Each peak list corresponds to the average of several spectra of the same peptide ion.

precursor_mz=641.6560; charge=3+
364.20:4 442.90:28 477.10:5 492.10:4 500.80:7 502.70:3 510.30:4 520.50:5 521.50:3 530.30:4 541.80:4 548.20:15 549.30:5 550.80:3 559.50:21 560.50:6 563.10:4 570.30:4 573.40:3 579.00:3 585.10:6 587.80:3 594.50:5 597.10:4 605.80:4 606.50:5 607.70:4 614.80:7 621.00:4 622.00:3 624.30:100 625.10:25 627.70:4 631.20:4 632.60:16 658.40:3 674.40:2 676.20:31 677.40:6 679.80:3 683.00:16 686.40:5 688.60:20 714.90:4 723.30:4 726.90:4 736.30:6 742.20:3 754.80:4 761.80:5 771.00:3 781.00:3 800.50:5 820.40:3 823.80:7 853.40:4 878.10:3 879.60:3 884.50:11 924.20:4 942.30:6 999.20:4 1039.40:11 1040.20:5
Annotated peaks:
884.50  y8
442.90  y8^2+
624.30  y11^2+
688.60  y12^2+
364.20  b3
477.10  b4
548.20  b5
676.20  b6
1039.40  b9
683.00  b12^2+
559.50  y5 or b10-H2O^2+
549.30  b5 isotope
Plausible peptides:
#1 SFELAQFTDPDLPPFAK [0.98]
Mods: none | Molecular formula: C91H131N19O27 | Monoisotopic mass: 1921.9462 Da | Protein match: L-type lectin-like domain-containing protein C4F6.05c (SPBC4F6.05c, O42707) | Organism: Schizosaccharomyces pombe | Order not fixed by the main ion series: S1-E3, F7-D9, P10-L12, P13-K17

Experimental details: Biological source: Schizosaccharomyces pombe. Fragmentation | CID. Low-resolution MS/MS; allow 0.5 m/z on fragment masses.